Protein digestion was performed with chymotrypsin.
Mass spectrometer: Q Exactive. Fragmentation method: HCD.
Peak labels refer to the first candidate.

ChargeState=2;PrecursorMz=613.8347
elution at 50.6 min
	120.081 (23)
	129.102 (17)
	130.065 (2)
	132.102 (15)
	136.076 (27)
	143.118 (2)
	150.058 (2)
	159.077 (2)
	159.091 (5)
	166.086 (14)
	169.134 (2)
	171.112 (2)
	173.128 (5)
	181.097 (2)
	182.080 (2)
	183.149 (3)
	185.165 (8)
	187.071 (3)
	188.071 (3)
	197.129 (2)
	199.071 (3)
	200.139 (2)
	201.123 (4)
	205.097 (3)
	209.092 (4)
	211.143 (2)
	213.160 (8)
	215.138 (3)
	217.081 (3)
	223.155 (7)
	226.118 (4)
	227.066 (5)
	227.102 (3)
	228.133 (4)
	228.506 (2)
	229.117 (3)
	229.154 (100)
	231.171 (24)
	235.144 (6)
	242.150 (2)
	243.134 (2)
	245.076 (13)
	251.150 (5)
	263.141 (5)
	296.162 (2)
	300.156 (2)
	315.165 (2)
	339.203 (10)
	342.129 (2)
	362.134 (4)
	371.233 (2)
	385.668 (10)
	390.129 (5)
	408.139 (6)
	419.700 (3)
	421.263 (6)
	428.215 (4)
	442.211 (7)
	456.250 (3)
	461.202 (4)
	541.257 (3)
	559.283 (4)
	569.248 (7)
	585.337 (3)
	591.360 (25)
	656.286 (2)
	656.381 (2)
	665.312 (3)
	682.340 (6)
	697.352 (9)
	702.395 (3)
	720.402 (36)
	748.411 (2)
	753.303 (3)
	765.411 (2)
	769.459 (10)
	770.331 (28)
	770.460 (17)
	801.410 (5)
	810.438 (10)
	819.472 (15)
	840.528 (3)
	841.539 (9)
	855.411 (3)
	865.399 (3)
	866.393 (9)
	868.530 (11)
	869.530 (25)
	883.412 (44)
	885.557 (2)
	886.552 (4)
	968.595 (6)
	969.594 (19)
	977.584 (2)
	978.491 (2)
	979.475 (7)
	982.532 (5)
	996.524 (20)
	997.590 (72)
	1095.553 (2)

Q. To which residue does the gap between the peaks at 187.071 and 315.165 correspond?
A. Observed 128.094, residue mass 128.095, matched to lysine (K).

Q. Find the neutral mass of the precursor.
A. With 1.00728 as the proton mass, (m/z − 1.00728) × 2 = 1225.655 Da.

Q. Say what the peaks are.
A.
y1: 132.102
a2: 159.077
b2: 187.071
y2-H2O: 213.160
y2: 231.171
b3: 315.165
b7²⁺: 385.668
b8²⁺: 442.211
b5: 541.257
b6: 656.286
b7-NH3: 753.303
b7: 770.331
b8-H2O: 865.399
b8-NH3: 866.393
b8: 883.412
b9-H2O: 978.491
b9-NH3: 979.475
b10: 1095.553

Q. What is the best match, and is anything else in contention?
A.
* DAKPEDNLLVL - secure, 99%